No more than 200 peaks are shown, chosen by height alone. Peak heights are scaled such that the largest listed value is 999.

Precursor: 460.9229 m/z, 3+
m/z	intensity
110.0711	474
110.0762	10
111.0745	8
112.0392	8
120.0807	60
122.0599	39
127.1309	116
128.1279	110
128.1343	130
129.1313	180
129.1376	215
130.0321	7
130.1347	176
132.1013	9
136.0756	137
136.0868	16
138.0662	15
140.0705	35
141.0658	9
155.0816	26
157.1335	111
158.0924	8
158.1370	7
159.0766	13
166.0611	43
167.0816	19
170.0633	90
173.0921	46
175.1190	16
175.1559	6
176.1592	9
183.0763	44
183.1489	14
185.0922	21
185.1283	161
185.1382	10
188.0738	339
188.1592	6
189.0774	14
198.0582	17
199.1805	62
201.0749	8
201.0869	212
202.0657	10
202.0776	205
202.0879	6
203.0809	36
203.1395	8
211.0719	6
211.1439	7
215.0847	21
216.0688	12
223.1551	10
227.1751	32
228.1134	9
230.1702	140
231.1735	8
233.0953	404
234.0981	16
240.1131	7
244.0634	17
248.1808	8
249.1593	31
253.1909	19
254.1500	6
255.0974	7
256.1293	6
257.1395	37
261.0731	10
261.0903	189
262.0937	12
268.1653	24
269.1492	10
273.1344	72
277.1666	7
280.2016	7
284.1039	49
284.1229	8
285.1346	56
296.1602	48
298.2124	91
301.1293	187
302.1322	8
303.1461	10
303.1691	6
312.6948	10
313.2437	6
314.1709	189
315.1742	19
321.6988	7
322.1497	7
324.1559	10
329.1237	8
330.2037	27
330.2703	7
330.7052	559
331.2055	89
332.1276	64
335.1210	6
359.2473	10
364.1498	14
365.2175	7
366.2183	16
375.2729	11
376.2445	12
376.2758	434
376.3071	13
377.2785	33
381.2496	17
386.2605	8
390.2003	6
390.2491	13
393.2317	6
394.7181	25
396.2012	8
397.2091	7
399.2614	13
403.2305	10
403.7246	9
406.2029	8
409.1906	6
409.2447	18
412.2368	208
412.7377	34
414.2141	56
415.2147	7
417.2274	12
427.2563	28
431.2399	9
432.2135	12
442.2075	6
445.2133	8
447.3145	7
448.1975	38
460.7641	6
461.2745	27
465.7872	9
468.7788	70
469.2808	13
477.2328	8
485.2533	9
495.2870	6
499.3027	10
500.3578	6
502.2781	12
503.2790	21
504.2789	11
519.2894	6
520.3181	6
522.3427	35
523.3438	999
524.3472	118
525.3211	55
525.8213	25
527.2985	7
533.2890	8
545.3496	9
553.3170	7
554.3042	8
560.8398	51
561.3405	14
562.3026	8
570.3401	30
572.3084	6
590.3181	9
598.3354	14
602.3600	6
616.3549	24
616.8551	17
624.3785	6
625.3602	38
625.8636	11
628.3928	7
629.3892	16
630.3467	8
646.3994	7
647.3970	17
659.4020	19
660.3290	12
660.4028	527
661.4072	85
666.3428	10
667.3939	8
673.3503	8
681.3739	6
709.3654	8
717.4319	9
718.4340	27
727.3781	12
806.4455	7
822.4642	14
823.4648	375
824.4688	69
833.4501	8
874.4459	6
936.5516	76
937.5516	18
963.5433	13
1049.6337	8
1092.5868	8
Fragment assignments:
- y2, 523.34
- y3 2+, 330.71
- y3, 660.40
- imm H, 110.07
- y1, 376.28
- a2, 233.10
- y4, 823.46
- tag reporter, 129.14
- int. EA, 201.09
- y4 2+, 412.24
- int. EAL, 314.17
- b2, 261.09
- int. YH, 301.13
- tag reporter, 129.13
- tag reporter, 130.13
- int. AL, 185.13
- cleaved tag, 230.17
- imm Y, 136.08
- tag reporter, 128.13
- y2 iso1, 524.35
- tag reporter, 127.13
- int. AL-CO, 157.13
- tag reporter, 128.13
- int. ALI, 298.21
- y3 2+ iso1, 331.21
- y3 iso1, 661.41
- y5, 936.55
- int. YH-CO, 273.13
- y5 2+, 468.78
- y4 iso1, 824.47
- b3, 332.13
- int. LI-CO, 199.18
- imm F, 120.08
- int. HF, 285.13
- int. IYH, 414.21
- y6 2+, 525.32
- y7 2+, 560.84
- int. EAL-H2O, 296.16
- int. EA-CO, 173.09
- int. EA-H2O, 183.08
- int. YHF, 448.20
- y8 2+, 625.36
- int. HF-CO, 257.14
- y4 2+ iso1, 412.74
- y1 iso1, 377.28
- int. LI, 227.18
- int. EALI, 427.26
- int. ALIY, 461.27
- y6 2+ iso1, 525.82
- y8-H2O 2+, 616.35
- int. EAL iso1, 315.17
- y5 iso1, 937.55
- y8-H2O 2+ iso1, 616.86
- a2 iso1, 234.10
- y7 2+ iso1, 561.34
- y5 2+ iso1, 469.28
- b2 iso1, 262.09
- y8 2+ iso1, 625.86
- y1-NH3, 359.25
- y4-NH3 2+, 403.72
- b4, 445.21
- y6, 1049.63
- cleaved tag iso1, 231.17
- int. YH iso1, 302.13
- imm H iso1, 111.07
- int. IYH iso1, 415.21
- int. AL-CO iso1, 158.14
- y4-NH3, 806.45
- int. LIYH, 527.30
- int. EA iso1, 202.09
Possible peptides:
- MEALIYHFK[+229.1629]	0.99
Formula: C63[13C]4H102N13[15N]O15S
Matched intensity: 78%
Cleavages seen: 8 of 8
Neutral mass: 1379.747 Da

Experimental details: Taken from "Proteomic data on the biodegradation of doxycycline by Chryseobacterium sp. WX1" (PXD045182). The sample originates from Chryseobacterium sp. P567. Sample conditions: strain: WX1; material: cells; time: 24 h; medium: doxycycline degradation medium. Protease: trypsin. Mass spectrometer: Orbitrap Exploris 480. Fragmentation method: HCD.